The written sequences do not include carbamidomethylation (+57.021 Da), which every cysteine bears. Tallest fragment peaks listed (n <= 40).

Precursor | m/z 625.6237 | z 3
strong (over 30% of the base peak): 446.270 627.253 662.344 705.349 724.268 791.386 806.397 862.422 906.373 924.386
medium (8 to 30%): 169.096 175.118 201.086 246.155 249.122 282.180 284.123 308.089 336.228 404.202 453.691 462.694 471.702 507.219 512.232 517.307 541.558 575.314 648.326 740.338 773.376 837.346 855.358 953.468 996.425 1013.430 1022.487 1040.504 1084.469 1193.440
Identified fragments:
  175.118 y1
  201.086 AE internal
  246.155 y2
  446.270 y4
  462.694 b8-H2O++
  471.702 b8++
  507.219 b9++
  575.314 y5
  627.253 b5
  662.344 y6
  740.338 b6
  773.376 y7-H2O
  791.386 y7
  837.346 b7-H2O
  855.358 b7
  862.422 y8
  924.386 b8-H2O
  1013.430 b9
  1084.469 b10
Top hit: DQM(ox)HVIDSAAESESLAR [secure, 99%]
Molecular formula: C75H123N23O31S; Monoisotopic mass: 1873.8476 Da; Mass error: +0.9 ppm; Matched intensity: 56%; Bonds covered: 11 of 16; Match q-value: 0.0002; Protein match: Glycerol kinase (glpK, I7FVN6); Residues: 322-338; Observed mass: 1873.849 Da; Residues the ladder does not order: D1-V5, S14-L15

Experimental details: organism=Mycolicibacterium smegmatis. Digested with trypsin. Instrument: Orbitrap Fusion Lumos; fragmentation: HCD.